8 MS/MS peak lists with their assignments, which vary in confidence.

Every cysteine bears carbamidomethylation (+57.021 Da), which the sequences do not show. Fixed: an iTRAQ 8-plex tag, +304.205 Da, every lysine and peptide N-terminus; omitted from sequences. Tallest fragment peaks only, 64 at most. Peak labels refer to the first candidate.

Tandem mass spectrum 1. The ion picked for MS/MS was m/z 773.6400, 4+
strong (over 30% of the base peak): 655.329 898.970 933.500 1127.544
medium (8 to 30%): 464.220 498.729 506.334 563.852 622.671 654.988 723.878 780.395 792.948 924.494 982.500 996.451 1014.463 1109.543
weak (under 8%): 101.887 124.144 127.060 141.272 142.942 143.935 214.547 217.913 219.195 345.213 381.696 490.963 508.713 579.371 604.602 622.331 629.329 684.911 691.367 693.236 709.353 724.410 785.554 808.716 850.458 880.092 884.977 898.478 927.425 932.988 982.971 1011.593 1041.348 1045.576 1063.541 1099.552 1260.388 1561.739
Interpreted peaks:
ion	m/z
y3	579.371
y4++	506.334
y5++	563.852
y7++	684.911
y9++	792.948
y10++	850.458
y12++	982.500
y12+++	655.329
b3	622.331
b4	709.353
b5	780.395
b6	927.425
b7	1014.463
b8	1127.544
y11-H3PO4++	884.977
y12-H3PO4++	933.500
b7-H2O	996.451
b8-CH4SO	1063.541
b8-H2O	1109.543
a8	1099.552
Candidates, best first:
1. TDTSAM(ox)SIPS(ph)DSEEIDKGAK picked at isotope +1 - 98%
Intensity explained: 56%
Observed mass: 3090.531 Da (M+1 peak)

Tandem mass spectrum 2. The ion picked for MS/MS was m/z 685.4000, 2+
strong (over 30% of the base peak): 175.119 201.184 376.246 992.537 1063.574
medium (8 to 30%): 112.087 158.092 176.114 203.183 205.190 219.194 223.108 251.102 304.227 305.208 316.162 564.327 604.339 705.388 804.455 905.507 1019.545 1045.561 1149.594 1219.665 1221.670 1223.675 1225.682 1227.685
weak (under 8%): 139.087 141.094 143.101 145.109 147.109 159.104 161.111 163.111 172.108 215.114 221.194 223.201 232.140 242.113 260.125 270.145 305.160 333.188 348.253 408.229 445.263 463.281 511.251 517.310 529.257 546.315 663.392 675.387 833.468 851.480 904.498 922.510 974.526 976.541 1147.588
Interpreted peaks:
ion	m/z
y1	175.119
y2	232.140
y3	333.188
y5	517.310
y6	604.339
y7	705.388
y8	804.455
y9	905.507
y10	992.537
b1	376.246
b2	463.281
b3	564.327
b4	663.392
b6	851.480
b7	922.510
y1-NH3	158.092
y2-NH3	215.114
y3-NH3	316.162
y10-H2O	974.526
b3-H2O	546.315
b6-H2O	833.468
b7-H2O	904.498
a1	348.253
parent-H2O++	675.387
TSA-H2O internal	242.113
TSA internal	260.125
immonium R-NH3	112.087
Candidates, best first:
1. ASTVTSALTGR picked at isotope +2 - 99%
Intensity explained: 43%
Observed mass: 1368.785 Da (M+2 peak)

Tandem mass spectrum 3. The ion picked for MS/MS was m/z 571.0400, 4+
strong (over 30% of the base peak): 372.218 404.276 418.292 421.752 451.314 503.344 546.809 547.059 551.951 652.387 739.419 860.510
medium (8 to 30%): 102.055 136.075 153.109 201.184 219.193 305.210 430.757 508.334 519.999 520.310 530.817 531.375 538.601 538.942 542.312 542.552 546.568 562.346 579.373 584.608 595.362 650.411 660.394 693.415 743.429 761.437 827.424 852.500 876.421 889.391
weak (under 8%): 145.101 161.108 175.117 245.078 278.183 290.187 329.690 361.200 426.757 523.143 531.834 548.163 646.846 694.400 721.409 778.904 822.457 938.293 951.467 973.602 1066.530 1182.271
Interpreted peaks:
ion	m/z
y1	451.314
y2	579.373
y2++	290.187
y3	693.415
y4	822.457
y6	1066.530
b1	404.276
b2	503.344
b3	650.411
y2-NH3	562.346
immonium E	102.055
immonium Y	136.075
cleaved tag	305.210
Candidates, best first:
1. VVFNGDNYDEENQK picked at isotope +2 - 45%
2. VVFN(deam)GDNYDEENQK picked at isotope +1 - 40%
3. VVFNGDN(deam)YDEENQK picked at isotope +1 - 10%
Either deamidation, or the instrument picked a heavier isotope.
Observed mass: 2280.131 Da (M+2 peak)

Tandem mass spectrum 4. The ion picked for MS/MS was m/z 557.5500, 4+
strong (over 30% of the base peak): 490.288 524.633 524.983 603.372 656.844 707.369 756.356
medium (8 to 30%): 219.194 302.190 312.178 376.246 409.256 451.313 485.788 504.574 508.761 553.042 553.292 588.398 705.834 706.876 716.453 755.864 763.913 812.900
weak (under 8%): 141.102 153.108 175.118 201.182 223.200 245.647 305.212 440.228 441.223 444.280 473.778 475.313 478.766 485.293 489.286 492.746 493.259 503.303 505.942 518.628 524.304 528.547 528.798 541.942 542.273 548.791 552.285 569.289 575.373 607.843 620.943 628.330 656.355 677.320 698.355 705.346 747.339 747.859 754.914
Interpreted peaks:
ion	m/z
y1	175.118
y2	312.178
y3	441.223
y5++	485.788
y8++	677.320
y9++	705.834
y10++	756.356
y10+++	504.574
y11++	812.900
y11+++	542.273
b1	376.246
b2	490.288
b3	603.372
b4	716.453
y8-H3PO4++	628.330
y9-H3PO4++	656.844
y10-H3PO4++	707.369
y10-H2O++	747.339
y10-NH3++	747.859
y11-H3PO4++	763.913
a3	575.373
parent-H2O++++	553.042
parent-NH3++++	553.292
cleaved tag	305.212
Candidates, best first:
1. ANILTGS(ph)ESPKQ(deam)HR - 50%
2. ANILTGSES(ph)PKQHR picked at isotope +1 - 35%
3. none of these - 15%
Observed mass: 2226.171 Da

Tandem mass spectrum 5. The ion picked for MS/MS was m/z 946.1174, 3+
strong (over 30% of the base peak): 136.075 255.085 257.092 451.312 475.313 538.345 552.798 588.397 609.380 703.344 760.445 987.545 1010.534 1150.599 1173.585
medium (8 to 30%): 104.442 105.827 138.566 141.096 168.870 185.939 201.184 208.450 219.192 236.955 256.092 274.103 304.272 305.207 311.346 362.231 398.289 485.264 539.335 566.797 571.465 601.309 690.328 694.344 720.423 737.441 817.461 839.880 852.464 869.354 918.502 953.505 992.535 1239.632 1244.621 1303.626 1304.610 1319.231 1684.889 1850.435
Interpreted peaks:
ion	m/z
y1	451.312
y2	538.345
y3	609.380
y4	737.441
y5	852.464
y6	953.505
y7	1010.534
y8	1173.585
y9	1244.621
b1	362.231
b2	475.313
b3	588.397
b5	760.445
b6	817.461
b7	918.502
y4-NH3	720.423
y7-H2O	992.535
b8-H3PO4	987.545
b9-H3PO4	1150.599
DGT-H2O internal	256.092
DGT internal	274.103
immonium Y	136.075
cleaved tag	305.207
Candidates, best first:
1. GLIGDGTS(ph)YSEGAAYGTDQASK - 80%
2. GLIGDGTSYS(ph)EGAAYGTDQASK - 10%
The fragments leave the site open.
Observed mass: 2835.330 Da

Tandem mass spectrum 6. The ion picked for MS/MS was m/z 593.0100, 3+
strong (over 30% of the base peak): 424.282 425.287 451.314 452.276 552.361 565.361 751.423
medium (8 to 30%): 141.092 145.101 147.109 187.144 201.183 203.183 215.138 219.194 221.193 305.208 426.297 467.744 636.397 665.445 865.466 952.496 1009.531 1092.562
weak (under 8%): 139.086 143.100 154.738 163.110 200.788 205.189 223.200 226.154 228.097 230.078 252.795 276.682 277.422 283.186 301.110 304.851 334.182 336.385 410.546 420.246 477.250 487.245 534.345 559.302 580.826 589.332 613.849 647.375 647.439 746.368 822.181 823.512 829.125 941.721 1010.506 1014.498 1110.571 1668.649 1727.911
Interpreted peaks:
ion	m/z
y1	451.314
y2	552.361
y2++	276.682
y3	665.445
y5	823.512
b1	452.276
b2	565.361
b3	636.397
b4	751.423
b5	865.466
b6	952.496
b8	1110.571
y3-H2O	647.439
b8-H2O	1092.562
a1	424.282
TL-CO internal	187.144
TL internal	215.138
ADN internal	301.110
cleaved tag	305.208
Candidates, best first:
1. FLADNSGTLTK picked at isotope +2 - 99%
Intensity explained: 57%
Observed mass: 1776.008 Da (M+2 peak)

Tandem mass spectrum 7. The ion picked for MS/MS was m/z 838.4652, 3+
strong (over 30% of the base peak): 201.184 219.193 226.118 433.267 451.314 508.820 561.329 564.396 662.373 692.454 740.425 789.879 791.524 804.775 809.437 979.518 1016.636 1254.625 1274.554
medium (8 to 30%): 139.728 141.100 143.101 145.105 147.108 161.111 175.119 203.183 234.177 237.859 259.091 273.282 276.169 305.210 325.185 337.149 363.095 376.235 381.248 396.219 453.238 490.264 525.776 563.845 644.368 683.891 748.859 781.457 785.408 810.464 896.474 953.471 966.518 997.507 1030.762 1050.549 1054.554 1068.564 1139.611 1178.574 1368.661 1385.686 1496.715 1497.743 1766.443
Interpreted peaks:
ion	m/z
y1	451.314
y2	564.396
y3	692.454
y4	791.524
y6	1016.636
y6++	508.820
b1	433.267
b2	561.329
b3	662.373
b4	809.437
b5	896.474
b6	997.507
b7	1068.564
b8	1139.611
b9	1254.625
b10	1368.661
b11	1496.715
b3-H2O	644.368
b6-H2O	979.518
b7-H2O	1050.549
QP internal	226.118
PQV internal	325.185
cleaved tag	305.210
Candidates, best first:
1. QQTFSTAADNQPQVQIK picked at isotope +1 - 99%
Intensity explained: 52%
Observed mass: 2512.374 Da (M+1 peak)

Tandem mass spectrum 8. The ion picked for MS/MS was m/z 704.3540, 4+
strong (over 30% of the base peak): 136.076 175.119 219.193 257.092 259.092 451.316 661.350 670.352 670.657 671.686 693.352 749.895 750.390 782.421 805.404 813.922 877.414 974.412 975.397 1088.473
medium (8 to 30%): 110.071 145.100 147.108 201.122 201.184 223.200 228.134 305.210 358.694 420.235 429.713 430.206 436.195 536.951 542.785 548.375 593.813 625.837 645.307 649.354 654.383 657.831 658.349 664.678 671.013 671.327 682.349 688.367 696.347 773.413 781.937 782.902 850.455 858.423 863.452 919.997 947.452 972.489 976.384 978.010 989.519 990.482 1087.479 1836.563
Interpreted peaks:
ion	m/z
y1	175.119
y3	436.195
y6++	542.785
y8++	657.831
y9++	693.352
y10++	749.895
y11++	813.922
y12++	863.452
y13++	919.997
b1	420.235
b6	975.397
b7	1088.473
y8-CH4SO++	625.837
y9-CH4SO++	661.350
y11-NH3++	805.404
b6-H3PO4	877.414
cleaved tag	305.210
y10++ M+1	750.390
Candidates, best first:
1. N(deam)S(ph)SSVDLVQLAETSKENM(ox)R picked at isotope +1 - 80%
2. none of these - 20%
Observed mass: 2813.387 Da (M+1 peak)

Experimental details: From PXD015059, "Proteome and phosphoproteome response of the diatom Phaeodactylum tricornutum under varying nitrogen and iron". The sample comes from Phaeodactylum tricornutum. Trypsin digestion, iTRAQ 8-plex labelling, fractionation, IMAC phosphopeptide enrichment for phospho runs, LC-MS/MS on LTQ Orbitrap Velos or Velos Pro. The sample was digested using trypsin. Note that the instrument was LTQ Orbitrap Velos.